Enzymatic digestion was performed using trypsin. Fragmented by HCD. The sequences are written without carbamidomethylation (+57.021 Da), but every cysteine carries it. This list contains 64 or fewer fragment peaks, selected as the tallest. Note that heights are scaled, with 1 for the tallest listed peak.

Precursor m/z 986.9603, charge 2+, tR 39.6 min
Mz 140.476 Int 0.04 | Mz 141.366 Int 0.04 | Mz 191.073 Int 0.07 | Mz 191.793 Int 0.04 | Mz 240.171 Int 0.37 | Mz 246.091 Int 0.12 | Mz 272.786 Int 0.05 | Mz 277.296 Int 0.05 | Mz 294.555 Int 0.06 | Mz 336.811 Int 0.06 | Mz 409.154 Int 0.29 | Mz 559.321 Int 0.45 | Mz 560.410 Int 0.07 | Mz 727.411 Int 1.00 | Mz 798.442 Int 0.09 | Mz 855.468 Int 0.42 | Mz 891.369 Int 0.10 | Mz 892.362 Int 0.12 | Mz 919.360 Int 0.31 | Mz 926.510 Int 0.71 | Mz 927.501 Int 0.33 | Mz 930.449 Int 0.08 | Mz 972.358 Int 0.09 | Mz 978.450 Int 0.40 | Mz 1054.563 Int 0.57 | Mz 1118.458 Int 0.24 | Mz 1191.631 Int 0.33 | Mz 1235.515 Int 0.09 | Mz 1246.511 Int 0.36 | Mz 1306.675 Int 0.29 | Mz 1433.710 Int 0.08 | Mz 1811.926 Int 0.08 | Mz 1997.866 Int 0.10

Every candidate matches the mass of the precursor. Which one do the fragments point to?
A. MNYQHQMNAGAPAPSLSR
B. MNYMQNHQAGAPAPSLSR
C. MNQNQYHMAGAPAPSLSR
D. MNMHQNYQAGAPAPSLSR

The peptide is MNYMQNHQAGAPAPSLSR (B).

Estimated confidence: high, 99%
Assigned peaks:
727.411  y7
926.510  y10
1054.563  y11
559.321  y5
855.468  y9
978.450  precursor-NH3++
1246.511  b11
1191.631  y12
919.360  b7
409.154  b3
1118.458  b9
246.091  b2
798.442  y8
1433.710  y14